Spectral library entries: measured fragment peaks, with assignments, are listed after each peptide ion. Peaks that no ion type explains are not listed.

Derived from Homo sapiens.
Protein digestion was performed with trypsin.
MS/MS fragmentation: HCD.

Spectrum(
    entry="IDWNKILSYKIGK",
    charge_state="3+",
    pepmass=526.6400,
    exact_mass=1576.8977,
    ions={
    129.102: (9492, "y1-18"),
    130.086: (639, "y1-17"),
    136.076: (3262, "immonium Y"),
    147.113: (2092, "y1"),
    159.092: (4963, "immonium W"),
    201.124: (4443, "a2"),
    204.134: (3723, "y2"),
    229.119: (3718, "b2"),
    243.146: (3242, "internal NK"),
    274.119: (2700, "internal DW-28"),
    292.165: (1996, "internal YK"),
    301.130: (1910, "internal WN"),
    302.113: (2664, "internal DW"),
    317.217: (3464, "y3"),
    416.157: (587, "internal DWN"),
    429.225: (580, "internal WNK"),
    445.314: (2345, "y4"),
    492.281: (3027, "internal LSYK"),
    529.236: (513, "b4"),
    542.311: (1693, "internal WNKI"),
    544.250: (834, "internal DWNK"),
    582.363: (2996, "y10^2"),
    608.379: (2480, "y5"),
    640.310: (1659, "b5-17"),
    657.334: (4534, "b5"),
    666.888: (798, "y11-17^2"),
    675.404: (5625, "y11^2"),
    695.410: (7993, "y6"),
    724.401: (2069, "y12-17^2"),
    732.915: (10000, "y12^2"),
    770.416: (3743, "b6"),
    808.492: (9971, "y7"),
    921.582: (5942, "y8"),
    1049.667: (2244, "y9")
}
)
Confidence: confident

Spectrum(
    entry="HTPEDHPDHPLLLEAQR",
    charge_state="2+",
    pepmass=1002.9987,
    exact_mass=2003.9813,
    ions={
    110.072: (1371, "immonium H"),
    175.119: (1335, "y1"),
    211.119: (499, "a2"),
    239.114: (3639, "b2"),
    342.130: (265, "internal PED"),
    374.214: (1002, "y3"),
    465.208: (353, "b4"),
    479.189: (1196, "internal PEDH"),
    503.257: (396, "y4"),
    562.225: (1727, "b5-18"),
    580.236: (2612, "b5"),
    616.341: (521, "y5"),
    644.853: (458, "y11^2"),
    689.299: (447, "a6"),
    691.267: (937, "internal PEDHPD"),
    699.284: (1012, "b6-18"),
    704.377: (445, "y12-18^2"),
    713.383: (1346, "y12^2"),
    717.295: (1432, "b6"),
    729.423: (388, "y6"),
    770.896: (372, "y13^2"),
    874.940: (704, "y15-18^2"),
    883.944: (10000, "y15^2"),
    911.364: (711, "b8-18"),
    925.463: (326, "y16-18^2"),
    929.374: (1626, "b8"),
    934.469: (1553, "y16^2"),
    939.560: (2465, "y8"),
    993.993: (6041, "precursor-18^2"),
    1066.432: (602, "b9"),
    1076.621: (4821, "y9"),
    1191.651: (608, "y10"),
    1288.702: (4205, "y11"),
    1425.759: (2771, "y12"),
    1540.789: (335, "y13"),
    1766.883: (748, "y15")
}
)
Confidence: confident

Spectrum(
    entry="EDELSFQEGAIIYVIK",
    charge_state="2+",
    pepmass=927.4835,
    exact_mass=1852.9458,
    ions={
    129.103: (465, "y1-18"),
    130.087: (750, "y1-17"),
    136.076: (544, "immonium Y"),
    147.113: (2988, "y1"),
    201.124: (629, "internal LS"),
    227.067: (1917, "b2-18"),
    243.134: (1379, "internal EL"),
    245.077: (3352, "b2"),
    260.198: (4556, "y2"),
    356.109: (4688, "b3-18"),
    358.160: (603, "internal DEL"),
    359.266: (3147, "y3"),
    363.169: (480, "internal SFQ"),
    374.120: (10000, "b3"),
    459.213: (864, "a4"),
    469.194: (2651, "b4-18"),
    487.205: (3040, "b4"),
    522.332: (6812, "y4"),
    556.227: (3376, "b5-18"),
    574.236: (2598, "b5"),
    635.414: (3457, "y5"),
    703.295: (2206, "b6-18"),
    740.924: (483, "y13^2"),
    741.430: (668, "y13^2+i"),
    748.499: (2651, "y6"),
    819.538: (703, "y7"),
    849.365: (2015, "b7"),
    876.559: (8994, "y8"),
    918.467: (926, "precursor-18^2"),
    960.396: (785, "b8-18"),
    978.415: (1622, "b8"),
    1005.604: (8774, "y9"),
    1116.628: (941, "y10-17"),
    1133.665: (8628, "y10"),
    1219.548: (1469, "b11"),
    1280.730: (6201, "y11"),
    1332.633: (616, "b12"),
    1367.765: (8730, "y12")
}
)
Confidence: confident

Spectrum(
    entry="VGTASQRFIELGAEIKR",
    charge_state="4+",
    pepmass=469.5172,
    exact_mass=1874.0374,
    ions={
    120.082: (1714, "immonium F"),
    129.103: (1089, "a2"),
    131.082: (439, "internal GT-28"),
    141.067: (396, "internal GT-18"),
    145.098: (1108, "internal TA-28"),
    157.098: (1482, "b2"),
    159.077: (696, "internal GT"),
    173.092: (462, "internal TA"),
    175.119: (2313, "y1"),
    208.654: (596, "y3^2"),
    215.138: (493, "internal IE-28"),
    243.134: (501, "internal IE"),
    303.214: (616, "y2"),
    308.692: (416, "y5^2"),
    337.204: (2218, "y6^2"),
    393.746: (1929, "y7^2"),
    416.297: (2443, "y3"),
    465.015: (1261, "precursor-18^4"),
    465.269: (649, "precursor-17^4"),
    516.298: (1624, "y13^3"),
    539.972: (1235, "y14^3"),
    545.340: (1935, "y4"),
    573.654: (533, "y15^3"),
    592.666: (2386, "y16^3"),
    616.378: (1241, "y5"),
    656.368: (453, "y6-17"),
    666.398: (606, "y11^2"),
    673.400: (10000, "y6"),
    765.429: (487, "y13-17^2"),
    773.945: (3108, "y13^2"),
    774.440: (4319, "y13^2+i"),
    786.487: (3428, "y7"),
    809.466: (3530, "y14^2"),
    915.529: (2727, "y8")
}
)
Confidence: confident

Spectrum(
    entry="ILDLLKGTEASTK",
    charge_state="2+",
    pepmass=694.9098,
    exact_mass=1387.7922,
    ions={
    102.056: (661, "immonium E"),
    129.103: (3608, "y1-18"),
    130.087: (1134, "y1-17"),
    147.114: (2397, "y1"),
    199.182: (5263, "a2"),
    201.126: (975, "internal LD-28"),
    227.177: (3063, "b2"),
    229.119: (1327, "internal LD"),
    242.189: (642, "internal LK"),
    248.162: (1869, "y2"),
    335.196: (1437, "y3"),
    342.205: (10000, "b3"),
    406.232: (1548, "y4"),
    411.224: (286, "y8^2"),
    427.295: (2380, "a4"),
    455.290: (4877, "b4"),
    467.769: (646, "y9^2"),
    524.311: (1373, "y10^2"),
    535.281: (421, "y5"),
    540.380: (969, "a5"),
    568.376: (1238, "b5"),
    581.823: (3917, "y11^2"),
    636.325: (742, "y6"),
    638.366: (3817, "y12^2"),
    675.333: (851, "y7-18"),
    685.906: (1531, "precursor-18^2"),
    803.439: (616, "y8-18"),
    821.443: (8428, "y8"),
    934.529: (3987, "y9"),
    983.589: (465, "b9"),
    1047.608: (1273, "y10"),
    1123.635: (548, "b11-18"),
    1141.657: (490, "b11"),
    1162.642: (4374, "y11")
}
)
Confidence: confident